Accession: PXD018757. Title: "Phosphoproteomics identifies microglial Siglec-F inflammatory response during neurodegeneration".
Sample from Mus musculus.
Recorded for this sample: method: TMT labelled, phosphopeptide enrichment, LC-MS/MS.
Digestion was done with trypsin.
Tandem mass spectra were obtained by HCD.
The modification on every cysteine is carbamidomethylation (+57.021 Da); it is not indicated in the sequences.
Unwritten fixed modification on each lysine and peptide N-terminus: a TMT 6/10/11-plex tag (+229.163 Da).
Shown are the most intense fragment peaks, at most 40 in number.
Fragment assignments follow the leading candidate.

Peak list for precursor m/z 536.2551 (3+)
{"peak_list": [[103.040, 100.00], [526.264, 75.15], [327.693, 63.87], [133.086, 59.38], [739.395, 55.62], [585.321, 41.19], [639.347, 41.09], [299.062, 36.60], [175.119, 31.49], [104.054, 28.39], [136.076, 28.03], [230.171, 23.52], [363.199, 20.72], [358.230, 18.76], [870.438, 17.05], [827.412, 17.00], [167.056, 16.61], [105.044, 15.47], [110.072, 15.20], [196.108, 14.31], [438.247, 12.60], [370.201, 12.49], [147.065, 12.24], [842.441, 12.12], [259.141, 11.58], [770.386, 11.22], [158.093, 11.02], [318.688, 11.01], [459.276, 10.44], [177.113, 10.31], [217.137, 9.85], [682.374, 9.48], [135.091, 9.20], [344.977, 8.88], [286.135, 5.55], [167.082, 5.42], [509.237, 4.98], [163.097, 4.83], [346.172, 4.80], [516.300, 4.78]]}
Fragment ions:
- 175.119: y1 +R
- 363.199: y3 +ST
- 526.264: y4 +Y
- 639.347: y5 +I
- 770.386: y6 +M
- 827.412: y7 +G
- 358.230: b1 +Q
- 459.276: b2 +T
- 516.300: b3 +G
- 158.093: y1-NH3
- 259.141: y2-NH3
- 346.172: y3-NH3
- 509.237: y4-NH3
- 585.321: b4-H3PO4
- 682.374: b5-H3PO4
- 739.395: b6-H3PO4
- 870.438: b7-H3PO4
- 104.054: immonium M
- 136.076: immonium Y
- 230.171: intact tag
Putative IDs: {"QTGS(ph)PGMIYSTR": "99%"}
Elemental formula: C62[13C]4H109N17[15N]O24PS
Calculated monoisotopic mass: 1605.7425 Da
Bond coverage: 9 of 11
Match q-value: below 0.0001
Protein: Voltage-gated potassium channel subunit beta-2 (Kcnab2, P62482)